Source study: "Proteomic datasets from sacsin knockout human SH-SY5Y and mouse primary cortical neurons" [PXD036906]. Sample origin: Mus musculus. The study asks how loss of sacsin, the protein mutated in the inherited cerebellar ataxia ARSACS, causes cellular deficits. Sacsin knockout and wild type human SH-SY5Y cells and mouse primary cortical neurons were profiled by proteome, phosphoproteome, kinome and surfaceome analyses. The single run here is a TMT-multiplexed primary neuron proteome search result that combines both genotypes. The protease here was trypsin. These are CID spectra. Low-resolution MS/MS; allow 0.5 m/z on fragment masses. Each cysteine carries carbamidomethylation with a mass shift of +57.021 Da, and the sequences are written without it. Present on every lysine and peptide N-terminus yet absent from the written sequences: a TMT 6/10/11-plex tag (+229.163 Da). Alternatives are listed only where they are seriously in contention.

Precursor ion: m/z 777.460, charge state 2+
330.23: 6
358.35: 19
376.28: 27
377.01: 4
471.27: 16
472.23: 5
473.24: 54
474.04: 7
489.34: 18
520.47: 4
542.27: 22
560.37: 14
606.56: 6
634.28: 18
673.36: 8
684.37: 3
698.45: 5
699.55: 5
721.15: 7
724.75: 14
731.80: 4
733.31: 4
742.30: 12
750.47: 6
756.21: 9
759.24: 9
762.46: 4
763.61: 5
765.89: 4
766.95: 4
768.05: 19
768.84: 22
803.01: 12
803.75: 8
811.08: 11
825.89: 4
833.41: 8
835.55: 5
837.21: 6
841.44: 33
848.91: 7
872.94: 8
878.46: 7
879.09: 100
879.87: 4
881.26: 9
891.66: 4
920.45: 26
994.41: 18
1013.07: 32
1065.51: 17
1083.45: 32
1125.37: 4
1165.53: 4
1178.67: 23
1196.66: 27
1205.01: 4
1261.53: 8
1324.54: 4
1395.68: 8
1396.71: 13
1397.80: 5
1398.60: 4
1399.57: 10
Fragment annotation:
* 376.28 = y1
* 489.34 = y2
* 560.37 = y3
* 673.36 = y4
* 833.41 = y5
* 920.45 = y6
* 1083.45 = y7
* 1196.66 = y8
* 471.27 = b2
* 634.28 = b3
* 881.26 = b5
* 994.41 = b6
* 1065.51 = b7
* 330.23 = a1
* 358.35 = b1 or y1-H2O
* 542.27 = y7^2 or y3-H2O
* 1178.67 = b8 or y8-H2O
ID: QLYSCIALK (prob. 0.99)
Chemical formula: C65[13C]8H122N14[15N]2O18S
Intensity explained: 37%
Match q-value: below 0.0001
Protein: Divergent protein kinase domain 1A (Dipk1a, Q9D6I7)
Organism: Mus musculus
Residues whose order the peaks leave open: none